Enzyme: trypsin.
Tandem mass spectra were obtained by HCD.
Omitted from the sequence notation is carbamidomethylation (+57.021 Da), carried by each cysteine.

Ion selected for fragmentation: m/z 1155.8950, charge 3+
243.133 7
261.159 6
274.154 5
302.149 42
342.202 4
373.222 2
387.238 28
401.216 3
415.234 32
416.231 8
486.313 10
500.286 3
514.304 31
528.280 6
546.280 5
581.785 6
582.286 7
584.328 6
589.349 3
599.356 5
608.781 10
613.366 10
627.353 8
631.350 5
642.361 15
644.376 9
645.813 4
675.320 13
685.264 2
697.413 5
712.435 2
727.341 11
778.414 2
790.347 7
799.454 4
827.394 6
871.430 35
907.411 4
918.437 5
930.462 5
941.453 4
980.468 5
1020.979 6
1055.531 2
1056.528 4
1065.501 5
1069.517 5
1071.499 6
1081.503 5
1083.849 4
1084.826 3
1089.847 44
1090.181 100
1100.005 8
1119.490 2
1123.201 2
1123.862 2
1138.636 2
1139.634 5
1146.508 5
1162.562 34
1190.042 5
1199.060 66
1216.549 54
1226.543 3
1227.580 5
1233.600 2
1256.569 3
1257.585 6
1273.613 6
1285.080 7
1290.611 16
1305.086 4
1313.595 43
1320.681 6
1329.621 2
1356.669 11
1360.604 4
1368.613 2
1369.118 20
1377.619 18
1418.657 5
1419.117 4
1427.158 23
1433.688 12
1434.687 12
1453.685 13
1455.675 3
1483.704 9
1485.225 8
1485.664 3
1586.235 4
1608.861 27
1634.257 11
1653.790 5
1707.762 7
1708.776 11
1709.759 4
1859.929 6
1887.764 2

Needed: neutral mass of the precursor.
Neutral mass = 3 × (m/z − 1.00728) = 3464.663 Da.

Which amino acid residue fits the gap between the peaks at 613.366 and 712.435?
The peaks are 99.069 apart, matching valine (V) with residue mass 99.068.

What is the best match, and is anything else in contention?
#1 VVPGFIVQGGDPTGTGSGGESIYGAPFKDEFHSR, 99%

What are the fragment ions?
302.149 is int PGF | 373.222 is int PFK | 401.216 is int VPGF | 415.234 is int PGFI | 500.286 is b5+ | 514.304 is int PGFIV | 546.280 is y4+ | 581.785 is y9++ | 582.286 is y9++ 13C | 608.781 is y10-NH3++ | 613.366 is b6+ | 642.361 is int PGFIVQ | 645.813 is y11++ | 675.320 is y5+ | 712.435 is b7+ | 727.341 is y12++ | 790.347 is y6+ | 827.394 is y14++ | 918.437 is y7+ | 1020.979 is y19++ | 1065.501 is y8+ | 1071.499 is y20++ | 1089.847 is y32+++ | 1090.181 is y32+++ 13C | 1100.005 is y21++ | 1162.562 is y9+ | 1190.042 is y23-H2O++ | 1199.060 is y23++ | 1233.600 is y10+ | 1256.569 is y24++ | 1273.613 is y11-NH3+ | 1285.080 is y25++ | 1290.611 is y11+ | 1305.086 is y26-NH3++ | 1313.595 is y26++ | 1368.613 is y27-H2O++ | 1369.118 is y27-NH3++ | 1377.619 is y27++ | 1418.657 is y28-NH3++ | 1427.158 is y28++ | 1453.685 is y12+ | 1483.704 is y29++ | 1634.257 is y32++ | 1653.790 is y14+